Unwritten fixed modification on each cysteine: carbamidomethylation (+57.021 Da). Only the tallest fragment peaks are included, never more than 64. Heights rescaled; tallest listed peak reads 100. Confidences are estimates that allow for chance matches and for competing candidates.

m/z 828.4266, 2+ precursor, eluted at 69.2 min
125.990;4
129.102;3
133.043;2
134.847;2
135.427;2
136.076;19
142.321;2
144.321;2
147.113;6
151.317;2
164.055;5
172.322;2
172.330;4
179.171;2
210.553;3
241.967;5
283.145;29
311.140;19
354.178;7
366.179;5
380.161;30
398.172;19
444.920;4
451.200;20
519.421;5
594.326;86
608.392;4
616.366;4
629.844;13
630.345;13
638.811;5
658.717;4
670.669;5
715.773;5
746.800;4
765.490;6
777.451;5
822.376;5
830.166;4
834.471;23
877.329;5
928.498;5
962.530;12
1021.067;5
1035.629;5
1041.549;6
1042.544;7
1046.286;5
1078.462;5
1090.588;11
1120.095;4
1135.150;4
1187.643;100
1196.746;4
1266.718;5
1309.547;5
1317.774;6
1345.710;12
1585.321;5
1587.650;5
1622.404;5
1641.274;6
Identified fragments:
129.10	y1-H2O+
136.08	immonium Y
147.11	y1+
283.15	a2+
311.14	b2+
354.18	internal PGAQ
380.16	b3-H2O+
398.17	b3+
451.20	b4-H2O+
594.33	y12++
629.84	y13++
630.35	y13++ 13C
777.45	y7+
822.38	b8+
834.47	y8+
962.53	y9+
1090.59	y11+
1187.64	y12+
1345.71	y14+
Interpretation: YFSAPGAQGPYSLAVK
Probability: 0.99
Also possible: none
PTMs: none
Molecular formula: C78H114N18O22
Calculated monoisotopic mass: 1654.8355 Da
Error: +1.9 ppm
Explained intensity: 70%
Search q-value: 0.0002
Protein match: Translation initiation inhibitor (cbdbA1023, A0A916KMN3)
Position in protein: 5-20
Species: Dehalococcoides mccartyi
Residues the ladder does not order: Y1-F2, G6-A7, P10-V15

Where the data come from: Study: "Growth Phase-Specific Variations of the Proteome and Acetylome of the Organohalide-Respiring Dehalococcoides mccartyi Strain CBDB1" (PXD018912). The sample originates from Dehalococcoides mccartyi CBDB1. Conditions of this sample: strain: CBDB1; material: cells; medium: carbonate-buffered synthetic medium with acetate, hydrogen and 1,2,3-trichlorobenzene. Cleaved with trypsin.